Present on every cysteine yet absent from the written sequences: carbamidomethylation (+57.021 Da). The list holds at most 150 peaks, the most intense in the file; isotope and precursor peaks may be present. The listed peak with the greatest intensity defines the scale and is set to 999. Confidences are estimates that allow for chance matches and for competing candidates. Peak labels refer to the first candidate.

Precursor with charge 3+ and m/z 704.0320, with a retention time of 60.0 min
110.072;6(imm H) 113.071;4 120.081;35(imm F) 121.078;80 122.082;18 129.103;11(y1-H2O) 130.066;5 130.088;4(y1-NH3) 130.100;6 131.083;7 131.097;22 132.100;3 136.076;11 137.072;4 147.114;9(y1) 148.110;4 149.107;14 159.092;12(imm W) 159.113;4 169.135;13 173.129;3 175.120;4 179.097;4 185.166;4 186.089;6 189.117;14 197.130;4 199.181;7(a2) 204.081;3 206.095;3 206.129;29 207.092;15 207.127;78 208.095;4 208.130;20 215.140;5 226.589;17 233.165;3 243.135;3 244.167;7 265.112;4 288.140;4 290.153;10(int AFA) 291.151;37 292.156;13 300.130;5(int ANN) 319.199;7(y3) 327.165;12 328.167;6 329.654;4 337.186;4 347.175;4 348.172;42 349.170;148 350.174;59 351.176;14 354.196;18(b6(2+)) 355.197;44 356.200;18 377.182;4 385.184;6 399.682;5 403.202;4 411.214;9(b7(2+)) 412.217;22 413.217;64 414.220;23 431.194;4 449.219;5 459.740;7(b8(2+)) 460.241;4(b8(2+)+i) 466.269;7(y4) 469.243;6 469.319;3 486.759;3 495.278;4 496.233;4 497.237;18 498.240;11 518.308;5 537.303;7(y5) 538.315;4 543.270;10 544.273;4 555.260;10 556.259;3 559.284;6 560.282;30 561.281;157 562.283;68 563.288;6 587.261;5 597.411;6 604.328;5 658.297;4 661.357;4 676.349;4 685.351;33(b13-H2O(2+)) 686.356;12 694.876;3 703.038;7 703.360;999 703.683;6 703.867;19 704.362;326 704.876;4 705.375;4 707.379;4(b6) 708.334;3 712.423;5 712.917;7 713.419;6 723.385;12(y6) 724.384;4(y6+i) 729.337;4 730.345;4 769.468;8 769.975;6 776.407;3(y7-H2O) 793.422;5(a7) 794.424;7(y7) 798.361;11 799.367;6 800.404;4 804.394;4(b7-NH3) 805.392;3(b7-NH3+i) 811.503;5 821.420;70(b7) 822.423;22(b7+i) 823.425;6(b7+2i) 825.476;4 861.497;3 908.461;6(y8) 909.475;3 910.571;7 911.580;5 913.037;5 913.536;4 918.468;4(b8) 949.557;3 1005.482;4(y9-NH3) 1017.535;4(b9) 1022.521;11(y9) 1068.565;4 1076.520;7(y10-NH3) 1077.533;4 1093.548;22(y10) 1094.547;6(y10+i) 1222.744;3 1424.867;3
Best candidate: LLDHLDNPVANNAWAFATK - 99%
Mods: none
Calculated mass: 2109.0643 Da
Protein: Chlorophyll a-b binding protein 3, chloroplastic (LHCB3, Q9S7M0)
Neutral mass: 2109.074 Da

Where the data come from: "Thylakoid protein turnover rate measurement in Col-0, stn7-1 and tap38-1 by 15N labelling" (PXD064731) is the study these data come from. The sample derives from Arabidopsis thaliana. Experimental condition: strain: Col-0; genotype: wild type; treatment: 15N metabolic labelling. Digest: trypsin. Tandem mass spectra were obtained on Orbitrap Exploris 240 by means of HCD fragmentation.